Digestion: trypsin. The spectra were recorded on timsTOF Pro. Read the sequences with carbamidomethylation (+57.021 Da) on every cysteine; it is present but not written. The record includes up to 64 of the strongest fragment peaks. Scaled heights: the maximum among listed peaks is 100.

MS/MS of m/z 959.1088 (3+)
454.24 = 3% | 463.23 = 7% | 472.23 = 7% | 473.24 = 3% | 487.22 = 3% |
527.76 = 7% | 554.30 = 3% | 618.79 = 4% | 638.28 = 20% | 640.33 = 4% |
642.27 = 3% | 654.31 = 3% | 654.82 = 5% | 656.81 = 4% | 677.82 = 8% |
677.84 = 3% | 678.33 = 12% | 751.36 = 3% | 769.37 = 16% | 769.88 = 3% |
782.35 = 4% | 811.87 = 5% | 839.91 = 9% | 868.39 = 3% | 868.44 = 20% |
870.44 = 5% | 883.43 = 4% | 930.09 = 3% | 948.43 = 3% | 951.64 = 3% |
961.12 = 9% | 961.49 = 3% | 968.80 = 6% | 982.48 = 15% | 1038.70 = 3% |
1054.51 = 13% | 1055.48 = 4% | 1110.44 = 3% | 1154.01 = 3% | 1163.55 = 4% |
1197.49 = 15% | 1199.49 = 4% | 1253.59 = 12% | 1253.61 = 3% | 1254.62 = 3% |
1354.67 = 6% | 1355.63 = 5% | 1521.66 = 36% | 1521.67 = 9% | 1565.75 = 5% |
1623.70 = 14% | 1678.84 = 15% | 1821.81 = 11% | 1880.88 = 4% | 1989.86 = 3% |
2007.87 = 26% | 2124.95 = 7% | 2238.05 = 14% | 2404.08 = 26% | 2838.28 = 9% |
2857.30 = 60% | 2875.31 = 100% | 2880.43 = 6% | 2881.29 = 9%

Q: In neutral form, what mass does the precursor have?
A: The value is 2874.305 Da, the product of (m/z − 1.00728) and 3.

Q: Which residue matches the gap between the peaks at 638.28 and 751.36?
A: For a gap of 113.08, the match is leucine or isoleucine (L/I), with residue mass 113.08.

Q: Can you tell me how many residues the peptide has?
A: Residues: 26.

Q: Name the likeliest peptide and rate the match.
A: KDDLPAEVGEAQTPNLSDDEISNMMR (firm)

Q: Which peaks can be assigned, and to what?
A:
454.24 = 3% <b4-H2O> | 463.23 = 7% <b9++> | 472.23 = 7% <b4> | 473.24 = 3% <none> | 487.22 = 3% <none> |
527.76 = 7% <b10++> | 554.30 = 3% <none> | 618.79 = 4% <b12-NH3++> | 638.28 = 20% <y5> | 640.33 = 4% <b6> |
642.27 = 3% <internal PNLSDD> | 654.31 = 3% <none> | 654.82 = 5% <none> | 656.81 = 4% <none> | 677.82 = 8% <b13++> |
677.84 = 3% <none> | 678.33 = 12% <none> | 751.36 = 3% <y6> | 769.37 = 16% <b7> | 769.88 = 3% <none> |
782.35 = 4% <none> | 811.87 = 5% <y14++> | 839.91 = 9% <b16++> | 868.39 = 3% <none> | 868.44 = 20% <b8> |
870.44 = 5% <none> | 883.43 = 4% <b17++> | 930.09 = 3% <none> | 948.43 = 3% <none> | 951.64 = 3% <none> |
961.12 = 9% <none> | 961.49 = 3% <none> | 968.80 = 6% <none> | 982.48 = 15% <none> | 1038.70 = 3% <none> |
1054.51 = 13% <b10> | 1055.48 = 4% <none> | 1110.44 = 3% <y9> | 1154.01 = 3% <y21++> | 1163.55 = 4% <none> |
1197.49 = 15% <y10> | 1199.49 = 4% <none> | 1253.59 = 12% <none> | 1253.61 = 3% <b12> | 1254.62 = 3% <none> |
1354.67 = 6% <b13> | 1355.63 = 5% <none> | 1521.66 = 36% <y13> | 1521.67 = 9% <none> | 1565.75 = 5% <b15> |
1623.70 = 14% <none> | 1678.84 = 15% <b16> | 1821.81 = 11% <y16> | 1880.88 = 4% <b18> | 1989.86 = 3% <y18-H2O> |
2007.87 = 26% <y18> | 2124.95 = 7% <b20> | 2238.05 = 14% <b21> | 2404.08 = 26% <y22> | 2838.28 = 9% <none> |
2857.30 = 60% <none> | 2875.31 = 100% <precursor> | 2880.43 = 6% <none> | 2881.29 = 9% <none>

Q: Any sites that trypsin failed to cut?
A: It contains 1, located after K1.

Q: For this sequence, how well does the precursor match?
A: Calculated m/z: 959.1077; error: +1.2 ppm.

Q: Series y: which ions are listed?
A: y5, y6, y9, y10, y13, y14, y16, y18, y21 and y22.

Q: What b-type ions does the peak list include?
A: b4, b6, b7, b8, b9, b10, b12, b13, b15, b16, b17, b18, b20 and b21.